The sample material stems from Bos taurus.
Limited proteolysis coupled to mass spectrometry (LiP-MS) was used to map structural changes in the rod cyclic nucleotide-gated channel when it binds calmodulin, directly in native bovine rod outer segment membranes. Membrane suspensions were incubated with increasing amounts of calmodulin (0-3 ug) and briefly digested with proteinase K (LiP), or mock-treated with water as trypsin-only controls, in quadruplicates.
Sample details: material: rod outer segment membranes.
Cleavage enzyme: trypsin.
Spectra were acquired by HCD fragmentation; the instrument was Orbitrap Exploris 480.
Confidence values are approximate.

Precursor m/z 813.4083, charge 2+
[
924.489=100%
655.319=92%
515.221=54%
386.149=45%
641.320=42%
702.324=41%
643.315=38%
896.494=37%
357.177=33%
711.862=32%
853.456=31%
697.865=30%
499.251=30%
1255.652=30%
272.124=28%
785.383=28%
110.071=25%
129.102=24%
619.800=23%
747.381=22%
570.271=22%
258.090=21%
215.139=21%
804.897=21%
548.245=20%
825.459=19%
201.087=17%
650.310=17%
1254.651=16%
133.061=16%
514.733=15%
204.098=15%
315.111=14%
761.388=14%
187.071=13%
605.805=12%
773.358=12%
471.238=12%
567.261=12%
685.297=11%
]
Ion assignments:
* 133.061 = y1+ +N
* 204.098 = y2+ +A
* 702.324 = y7+
* 773.358 = y8+ +A
* 515.221 = b4+
* 643.315 = b5+ +K
* 853.456 = b7+ +PI
* 924.489 = b8+ +A
* 619.800 = b11++ +PC(cam)G
* 655.319 = b12++ +A
* 711.862 = b13++ +I
* 747.381 = b14++ +A
* 187.071 = y2-NH3+
* 685.297 = y7-NH3+
* 825.459 = a7+
* 896.494 = a8+
* 804.897 = precursor-NH3++
* 258.090 = int. PC(cam)
* 315.111 = int. PC(cam)G
* 386.149 = int. APC(cam)G
* 570.271 = int. PC(cam)GAIA
Candidate: RNEDKPIAPC(cam)GAIAN
Assignment confidence: confident
Modified residues: carbamidomethylation on C10
Molecular formula: C67H112N22O23S
Precursor mass error: +1.8 ppm
Share of listed intensity explained: 62%
Backbone bonds with an ion: 8 of 14
Measured neutral mass: 1624.802 Da
Stretches of unproven order: R1-D4, P6-I7, P9-G11